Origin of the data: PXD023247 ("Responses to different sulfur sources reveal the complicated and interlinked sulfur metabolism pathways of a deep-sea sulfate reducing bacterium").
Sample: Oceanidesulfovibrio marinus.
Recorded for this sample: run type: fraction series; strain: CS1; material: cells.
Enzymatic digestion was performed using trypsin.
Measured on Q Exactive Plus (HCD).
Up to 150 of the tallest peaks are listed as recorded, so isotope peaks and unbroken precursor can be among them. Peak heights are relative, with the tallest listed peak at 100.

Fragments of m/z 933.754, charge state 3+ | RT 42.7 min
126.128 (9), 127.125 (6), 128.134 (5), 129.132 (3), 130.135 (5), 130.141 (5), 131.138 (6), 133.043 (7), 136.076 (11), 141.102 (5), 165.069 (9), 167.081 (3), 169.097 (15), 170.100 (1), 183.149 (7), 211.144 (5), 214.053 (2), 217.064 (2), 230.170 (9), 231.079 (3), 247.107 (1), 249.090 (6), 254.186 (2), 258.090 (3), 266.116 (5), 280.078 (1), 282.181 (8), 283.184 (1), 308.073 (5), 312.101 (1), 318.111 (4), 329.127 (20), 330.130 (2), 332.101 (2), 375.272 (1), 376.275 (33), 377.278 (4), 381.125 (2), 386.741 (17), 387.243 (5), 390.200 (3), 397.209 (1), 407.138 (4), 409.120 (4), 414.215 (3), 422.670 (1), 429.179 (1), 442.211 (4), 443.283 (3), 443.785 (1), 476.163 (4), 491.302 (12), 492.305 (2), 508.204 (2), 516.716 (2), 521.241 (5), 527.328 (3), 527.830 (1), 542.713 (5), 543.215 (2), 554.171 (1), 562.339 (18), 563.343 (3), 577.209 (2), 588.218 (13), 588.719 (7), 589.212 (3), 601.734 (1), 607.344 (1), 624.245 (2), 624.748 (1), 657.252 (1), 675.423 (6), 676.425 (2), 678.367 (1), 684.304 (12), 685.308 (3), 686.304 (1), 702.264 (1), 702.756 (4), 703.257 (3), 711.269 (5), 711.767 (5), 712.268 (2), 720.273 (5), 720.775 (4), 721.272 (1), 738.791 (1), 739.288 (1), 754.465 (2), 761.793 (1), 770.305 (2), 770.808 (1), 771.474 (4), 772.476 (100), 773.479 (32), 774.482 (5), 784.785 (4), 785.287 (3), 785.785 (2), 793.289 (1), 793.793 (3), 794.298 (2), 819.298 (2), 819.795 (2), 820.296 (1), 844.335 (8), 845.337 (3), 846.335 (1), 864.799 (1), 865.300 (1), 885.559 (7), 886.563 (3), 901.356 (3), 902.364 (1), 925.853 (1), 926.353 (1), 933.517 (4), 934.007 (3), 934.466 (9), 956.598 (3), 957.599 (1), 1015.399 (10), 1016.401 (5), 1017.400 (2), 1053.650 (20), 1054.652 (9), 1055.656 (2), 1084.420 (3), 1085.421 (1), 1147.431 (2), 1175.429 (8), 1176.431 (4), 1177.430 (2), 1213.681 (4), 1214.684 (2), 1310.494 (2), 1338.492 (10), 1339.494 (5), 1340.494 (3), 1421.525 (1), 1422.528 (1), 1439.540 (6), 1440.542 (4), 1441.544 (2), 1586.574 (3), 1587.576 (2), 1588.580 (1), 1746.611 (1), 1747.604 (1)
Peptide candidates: {"(tmt)-C(cam)MYC(cam)GNC(cam)YTM(ox)C(cam)PALPLADK(tmt)": "very high"}
Explained intensity: 77%
Taxon: Oceanidesulfovibrio marinus
Order taken from the database: none
Fragment annotation:
mz,ion
376.275,y1
491.302,y2
562.339,y3
675.423,y4
772.476,y5
386.741,y5^2
885.559,y6
443.283,y6^2
956.598,y7
1053.650,y8
527.328,y8^2
1213.681,y9
607.344,y9^2
390.200,b1
521.241,b2
684.304,b3
844.335,b4
901.356,b5
1015.399,b6
1175.429,b7
1338.492,b8
1439.540,b9
1586.574,b10
1746.611,b11
754.465,y5-H2O
1421.525,b9-H2O
1147.431,a7
1310.494,a8
141.102,int. PA-CO
169.097,int. PA
183.149,int. LP-CO
211.144,int. LP
231.079,int. TM(ox)-H2O
249.090,int. TM(ox)
258.090,int. C(cam)P
280.078,int. M(ox)C(cam)-CO
282.181,int. PAL
308.073,int. M(ox)C(cam)
329.127,int. C(cam)PA
332.101,int. C(cam)GN
381.125,int. YC(cam)G
397.209,int. PLAD
409.120,int. TM(ox)C(cam)
442.211,int. C(cam)PAL
476.163,int. M(ox)C(cam)PA
133.043,immonium C(cam)
136.076,immonium Y
230.170,cleaved tag
126.128,tag reporter
127.125,tag reporter
128.134,tag reporter
129.132,tag reporter
130.135,tag reporter
130.141,tag reporter
131.138,tag reporter
170.100,int. PA isotope
283.184,int. PAL isotope
330.130,int. C(cam)PA isotope
377.278,y1 isotope
387.243,y5^2 isotope
443.785,y6^2 isotope
492.305,y2 isotope
527.830,y8^2 isotope
563.343,y3 isotope
676.425,y4 isotope
685.308,b3 isotope
773.479,y5 isotope
774.482,y5 2nd isotope
845.337,b4 isotope
846.335,b4 2nd isotope
886.563,y6 isotope
902.364,b5 isotope
957.599,y7 isotope
1016.401,b6 isotope
1017.400,b6 2nd isotope
1054.652,y8 isotope
1055.656,y8 2nd isotope
1176.431,b7 isotope
1177.430,b7 2nd isotope
1214.684,y9 isotope
1339.494,b8 isotope
1340.494,b8 2nd isotope
1422.528,b9-H2O isotope
1440.542,b9 isotope
1441.544,b9 2nd isotope
1587.576,b10 isotope
1588.580,b10 2nd isotope
1747.604,b11 isotope